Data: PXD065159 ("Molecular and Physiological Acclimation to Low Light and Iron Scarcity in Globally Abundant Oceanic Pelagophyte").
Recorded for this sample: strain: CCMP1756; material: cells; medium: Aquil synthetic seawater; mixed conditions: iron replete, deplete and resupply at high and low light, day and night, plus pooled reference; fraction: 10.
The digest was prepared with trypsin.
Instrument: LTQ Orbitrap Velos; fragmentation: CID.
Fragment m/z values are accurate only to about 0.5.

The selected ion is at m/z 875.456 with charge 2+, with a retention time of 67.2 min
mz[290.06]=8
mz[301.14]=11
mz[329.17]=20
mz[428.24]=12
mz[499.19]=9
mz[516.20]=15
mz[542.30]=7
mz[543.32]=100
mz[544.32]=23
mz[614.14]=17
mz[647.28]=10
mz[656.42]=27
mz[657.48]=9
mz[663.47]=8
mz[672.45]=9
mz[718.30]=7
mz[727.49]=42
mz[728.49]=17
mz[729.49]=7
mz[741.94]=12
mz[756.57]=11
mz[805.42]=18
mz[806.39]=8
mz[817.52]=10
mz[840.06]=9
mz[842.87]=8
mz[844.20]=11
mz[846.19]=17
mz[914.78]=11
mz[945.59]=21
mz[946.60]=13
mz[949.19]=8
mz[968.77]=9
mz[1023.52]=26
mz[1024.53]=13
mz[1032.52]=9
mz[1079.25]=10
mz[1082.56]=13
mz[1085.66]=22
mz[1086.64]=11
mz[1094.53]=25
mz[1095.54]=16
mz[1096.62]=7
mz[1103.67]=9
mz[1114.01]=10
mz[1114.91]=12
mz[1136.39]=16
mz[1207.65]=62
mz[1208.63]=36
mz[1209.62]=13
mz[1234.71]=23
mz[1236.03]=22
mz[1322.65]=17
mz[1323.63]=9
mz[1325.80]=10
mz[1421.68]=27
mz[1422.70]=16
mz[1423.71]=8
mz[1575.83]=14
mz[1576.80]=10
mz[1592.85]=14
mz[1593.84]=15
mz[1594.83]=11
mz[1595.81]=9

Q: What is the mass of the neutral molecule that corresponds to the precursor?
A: With 1.00728 as the proton mass, (m/z − 1.00728) × 2 = 1748.897 Da.

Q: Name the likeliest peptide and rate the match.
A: [TMT6plex]-VVDLAFASAMPEDR (0.99)

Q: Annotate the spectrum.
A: {"y2": 290.06, "b1": 329.17, "b2": 428.24, "y4-NH3": 499.19, "y4": 516.20, "b3": 543.32, "b3 iso1": 544.32, "y5": 647.28, "b4": 656.42, "b4 iso1": 657.48, "y6": 718.30, "b5": 727.49, "b5 iso1": 728.49, "y7": 805.42, "y7 iso1": 806.39, "b7": 945.59, "b7 iso1": 946.60, "y9": 1023.52, "y9 iso1": 1024.53, "b8": 1032.52, "b9-H2O": 1085.66, "b9-H2O iso1": 1086.64, "y10": 1094.53, "y10 iso1": 1095.54, "b9": 1103.67, "y11": 1207.65, "y11 iso1": 1208.63, "b10": 1234.71, "y12": 1322.65, "y12 iso1": 1323.63, "y13": 1421.68, "y13 iso1": 1422.70, "b13": 1575.83, "b13 iso1": 1576.80}

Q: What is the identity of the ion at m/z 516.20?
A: What appears at m/z 516.20 is y4, namely the last 4 residues (PEDR), charge 1+.